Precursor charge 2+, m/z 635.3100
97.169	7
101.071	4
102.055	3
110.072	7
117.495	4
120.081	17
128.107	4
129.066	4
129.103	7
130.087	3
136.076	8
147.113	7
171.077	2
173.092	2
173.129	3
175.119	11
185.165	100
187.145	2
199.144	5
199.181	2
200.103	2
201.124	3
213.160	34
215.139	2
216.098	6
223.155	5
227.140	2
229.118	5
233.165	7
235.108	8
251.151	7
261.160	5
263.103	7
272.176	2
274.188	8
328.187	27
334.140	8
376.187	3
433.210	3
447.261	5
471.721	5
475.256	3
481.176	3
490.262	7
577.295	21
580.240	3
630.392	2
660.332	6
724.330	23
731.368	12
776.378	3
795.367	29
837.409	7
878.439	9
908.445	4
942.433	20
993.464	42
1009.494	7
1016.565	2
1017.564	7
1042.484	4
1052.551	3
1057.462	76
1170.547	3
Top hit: VIDFAM[+15.9949]SSEVR, probability 99%
PTMs: oxidation on M6
Formula: C54H88N14O19S
Precursor error: -1.3 ppm
Intensity explained: 76%
Backbone bonds with an ion: 9 of 10
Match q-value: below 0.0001
Measured neutral mass: 1268.605 Da
Residues the ladder does not order: S8-E9
What each peak is:
immonium E 102.055
immonium F 120.081
y1 175.119
a2 185.165
internal ID-CO 201.124
b2 213.160
internal ID 229.118
internal DF-CO 235.108
internal DF 263.103
y2 274.188
b3 328.187
internal DFA 334.140
internal IDF 376.187
a4 447.261
y8^2 471.721
b4 475.256
internal DFAM[+15.9949] 481.176
y4 490.262
y5 577.295
y6-CH4SO 660.332
y6 724.330
y7-CH4SO 731.368
y7 795.367
y8-CH4SO 878.439
y8 942.433
y9-CH4SO 993.464
y9 1057.462
y10 1170.547

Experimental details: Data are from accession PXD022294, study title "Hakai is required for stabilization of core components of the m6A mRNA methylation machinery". Organism: Drosophila melanogaster. Conditions of this sample: strain: S2R+; material: cells; genotype: control knockdown (lacZ dsRNA). Protease used: trypsin. Note that the data were acquired on Q Exactive Plus with HCD fragmentation.